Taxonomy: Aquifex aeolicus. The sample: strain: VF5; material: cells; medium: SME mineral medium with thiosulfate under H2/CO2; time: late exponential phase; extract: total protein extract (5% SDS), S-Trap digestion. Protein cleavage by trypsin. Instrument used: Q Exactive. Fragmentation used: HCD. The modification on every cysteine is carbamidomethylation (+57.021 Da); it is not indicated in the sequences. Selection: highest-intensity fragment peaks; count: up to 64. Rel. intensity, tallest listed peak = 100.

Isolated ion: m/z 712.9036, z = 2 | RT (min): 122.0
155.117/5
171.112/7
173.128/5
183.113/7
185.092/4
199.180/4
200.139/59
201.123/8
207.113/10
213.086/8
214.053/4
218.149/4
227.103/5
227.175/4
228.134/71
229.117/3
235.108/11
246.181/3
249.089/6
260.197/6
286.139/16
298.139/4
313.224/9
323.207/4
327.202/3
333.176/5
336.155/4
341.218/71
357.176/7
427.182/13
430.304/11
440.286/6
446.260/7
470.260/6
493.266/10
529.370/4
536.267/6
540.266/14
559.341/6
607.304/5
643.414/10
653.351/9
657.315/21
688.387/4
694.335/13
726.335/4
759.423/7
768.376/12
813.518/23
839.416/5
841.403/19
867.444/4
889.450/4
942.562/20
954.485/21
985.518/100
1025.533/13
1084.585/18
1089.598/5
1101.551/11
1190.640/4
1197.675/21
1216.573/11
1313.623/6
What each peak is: 985.52 = y9, 341.22 = b3, 228.13 = b2, 200.14 = a2, 1197.68 = y11, 1084.59 = y10, 540.27 = internal PEAEI, 427.18 = internal PEAE, 493.27 = y9(2+), 313.22 = a3, 653.35 = internal PEAEII, 201.12 = y2-NH3, 446.26 = y4, 759.42 = y7, 559.34 = y5, 440.29 = b4, 227.10 = internal PE, 333.18 = y3, 199.18 = internal IL-CO, 218.15 = y2, 227.18 = internal IL, 688.39 = y6, 323.21 = b3-H2O, 298.14 = internal PEA, 229.12 = internal ID
Sequence: NILVPEAEIIDAK
Conf.: confident, 99%
Modified residues: none | Molecular formula: C64H109N15O21 | Monoisotopic mass: 1423.7922 Da | Precursor mass error: +0.3 ppm | Bonds covered: 9 of 12 | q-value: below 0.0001 | Protein match: Dihydroorotase (pyrC, O66990) | Position in protein: 37-49
Apparently also in the isolation window: GIDIALFSAGGSTSK, 2+, precursor 712.37. Ions: 171.11 = b2, 286.14 = b3, 470.26 = b5, 536.27 = y6, 607.30 = y7, 694.34 = y8, 841.40 = y9, 954.49 = y10